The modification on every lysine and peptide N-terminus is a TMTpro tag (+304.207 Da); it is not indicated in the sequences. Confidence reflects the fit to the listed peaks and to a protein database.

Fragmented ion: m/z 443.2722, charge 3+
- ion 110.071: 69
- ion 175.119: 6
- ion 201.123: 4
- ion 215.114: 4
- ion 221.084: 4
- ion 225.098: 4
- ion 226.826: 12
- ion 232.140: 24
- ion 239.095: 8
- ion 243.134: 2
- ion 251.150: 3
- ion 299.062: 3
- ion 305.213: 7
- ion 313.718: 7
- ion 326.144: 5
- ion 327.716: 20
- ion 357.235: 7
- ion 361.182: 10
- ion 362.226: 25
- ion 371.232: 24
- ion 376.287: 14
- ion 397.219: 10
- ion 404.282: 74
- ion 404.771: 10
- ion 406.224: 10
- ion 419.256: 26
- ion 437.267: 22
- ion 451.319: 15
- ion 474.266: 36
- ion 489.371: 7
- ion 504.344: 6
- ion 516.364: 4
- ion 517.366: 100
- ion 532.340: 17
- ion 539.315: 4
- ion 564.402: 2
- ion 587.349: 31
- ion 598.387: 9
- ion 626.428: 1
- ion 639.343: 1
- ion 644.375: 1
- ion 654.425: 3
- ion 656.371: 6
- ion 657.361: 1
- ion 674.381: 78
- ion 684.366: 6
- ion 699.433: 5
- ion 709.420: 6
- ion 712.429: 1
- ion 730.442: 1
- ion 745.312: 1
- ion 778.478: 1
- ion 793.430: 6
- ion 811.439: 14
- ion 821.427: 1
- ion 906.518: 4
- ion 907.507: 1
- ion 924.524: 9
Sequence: VLHSILEGR (near certain, 99%)
PTMs: only the fixed ones
Share of listed intensity explained: 79%
Source protein: NADH-quinone oxidoreductase subunit F (nuoF, Q6MIR7)
Organism: Bdellovibrio bacteriovorus
Observed mass: 1326.795 Da
Assignments:
517.366  b2
674.381  y6
404.282  b1
110.071  immonium H
474.266  y4
587.349  y5
362.226  b4-H2O²⁺
232.140  y2
371.232  b4²⁺
437.267  parent-H2O³⁺
327.716  b3²⁺
811.439  y7
376.287  a1
397.219  y7-H2O²⁺
406.224  y7²⁺
361.182  y3
924.524  y8
489.371  a2
305.213  intact tag
793.430  y7-H2O
656.371  y6-H2O
175.119  y1
906.518  y8-H2O
201.123  internal-SI
225.098  internal-HS
215.114  y2-NH3
251.150  internal-LH
654.425  b3
243.134  internal-LE
626.428  a3
657.361  y6-NH3

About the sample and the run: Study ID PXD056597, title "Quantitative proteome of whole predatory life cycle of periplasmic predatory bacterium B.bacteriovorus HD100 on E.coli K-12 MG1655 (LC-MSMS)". The sample was taken from Bdellovibrio bacteriovorus HD100. Proteins were digested with trypsin. The mass spectrometer used for acquisition was Orbitrap Fusion Lumos.